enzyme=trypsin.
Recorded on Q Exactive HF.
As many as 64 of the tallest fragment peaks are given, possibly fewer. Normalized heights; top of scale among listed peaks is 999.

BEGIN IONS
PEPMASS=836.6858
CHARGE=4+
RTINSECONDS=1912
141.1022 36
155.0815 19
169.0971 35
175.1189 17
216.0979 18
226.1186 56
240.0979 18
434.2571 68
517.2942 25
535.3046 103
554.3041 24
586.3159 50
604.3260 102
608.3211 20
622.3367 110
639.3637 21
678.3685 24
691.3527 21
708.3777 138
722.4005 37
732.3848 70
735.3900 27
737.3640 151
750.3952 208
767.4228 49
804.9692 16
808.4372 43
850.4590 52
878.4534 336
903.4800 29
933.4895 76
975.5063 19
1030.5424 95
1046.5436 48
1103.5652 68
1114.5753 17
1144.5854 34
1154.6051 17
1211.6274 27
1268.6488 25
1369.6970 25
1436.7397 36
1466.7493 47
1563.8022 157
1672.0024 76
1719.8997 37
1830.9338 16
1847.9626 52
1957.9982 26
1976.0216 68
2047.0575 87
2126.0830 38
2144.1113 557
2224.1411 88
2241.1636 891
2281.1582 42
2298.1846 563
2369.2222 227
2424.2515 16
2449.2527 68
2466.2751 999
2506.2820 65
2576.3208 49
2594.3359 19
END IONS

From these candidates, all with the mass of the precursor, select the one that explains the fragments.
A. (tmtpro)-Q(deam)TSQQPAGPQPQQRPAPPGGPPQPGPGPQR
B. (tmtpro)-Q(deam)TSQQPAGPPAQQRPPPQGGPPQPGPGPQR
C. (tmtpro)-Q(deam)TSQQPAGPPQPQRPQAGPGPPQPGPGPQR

Answer: B, (tmtpro)-Q(deam)TSQQPAGPPAQQRPPPQGGPPQPGPGPQR.

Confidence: 0.99
What each peak is: y1 = 175.1189, y5 = 554.3041, y7 = 708.3777, y9 = 933.4895, y10 = 1030.5424, y12 = 1144.5854, y14 = 1369.6970, y15 = 1466.7493, y16 = 1563.8022, y17 = 1719.8997, y18 = 1847.9626, y19 = 1976.0216, y20 = 2047.0575, y21 = 2144.1113, y22 = 2241.1636, y23 = 2298.1846, y24 = 2369.2222, y25 = 2466.2751, y26 = 2594.3359, b1 = 434.2571, b2 = 535.3046, b3 = 622.3367, b4 = 750.3952, b5 = 878.4534, b6 = 975.5063, b7 = 1046.5436, b8 = 1103.5652, y7-17 = 691.3527, y18-17 = 1830.9338, y22-17 = 2224.1411, y23-17 = 2281.1582, y25-17 = 2449.2527, b2-18 = 517.2942, b3-18 = 604.3260, b4-18 = 732.3848, b16-17 = 1957.9982, a4 = 722.4005, a5 = 850.4590, internal-PA-28 = 141.1022, internal-GP = 155.0815, internal-PA = 169.0971, internal-SQ = 216.0979, internal-QP = 226.1186, internal-PPAQQR = 678.3685